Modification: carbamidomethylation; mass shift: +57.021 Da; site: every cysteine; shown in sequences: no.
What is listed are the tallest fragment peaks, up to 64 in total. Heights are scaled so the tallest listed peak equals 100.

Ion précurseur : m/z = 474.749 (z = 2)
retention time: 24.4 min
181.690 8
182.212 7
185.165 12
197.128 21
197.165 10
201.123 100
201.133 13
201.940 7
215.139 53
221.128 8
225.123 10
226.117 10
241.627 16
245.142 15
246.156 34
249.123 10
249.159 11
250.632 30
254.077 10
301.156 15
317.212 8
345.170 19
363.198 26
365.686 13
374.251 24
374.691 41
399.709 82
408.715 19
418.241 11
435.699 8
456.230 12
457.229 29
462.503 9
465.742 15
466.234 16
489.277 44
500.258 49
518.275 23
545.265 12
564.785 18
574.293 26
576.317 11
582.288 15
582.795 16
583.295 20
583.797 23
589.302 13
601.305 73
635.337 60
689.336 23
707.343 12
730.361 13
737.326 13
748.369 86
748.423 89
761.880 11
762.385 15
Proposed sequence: SLFTHTSR
Assignment confidence: 90%
Not ruled out: none found
Mods: none; Elemental formula: C41H65N13O13; Matched intensity: 37%; Bond coverage: 4 of 7; From protein: Large ribosomal subunit protein uL3 (CTHT_0004490, G0RXW1); Residues: 342-349; Taxon: Chaetomium thermophilum; Observed mass: 947.483 Da; Order not fixed by the main ion series: S1-L2, T6-R8
Peaks accounted for: {"201.123": "b2", "241.627": "y4-H2O++", "250.632": "y4++", "301.156": "y5++", "363.198": "y3", "365.686": "y6-H2O++", "374.691": "y6++", "465.742": "parent-H2O++", "466.234": "parent-NH3++", "500.258": "y4", "583.295": "y5-H2O", "601.305": "y5", "730.361": "y6-H2O", "748.369": "y6"}

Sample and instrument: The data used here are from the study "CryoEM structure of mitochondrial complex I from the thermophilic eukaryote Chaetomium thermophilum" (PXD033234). organism=Thermochaetoides thermophila. Sample details: material: purified mitochondrial complex I. Protease used: trypsin. These are HCD spectra acquired on Orbitrap Fusion Lumos.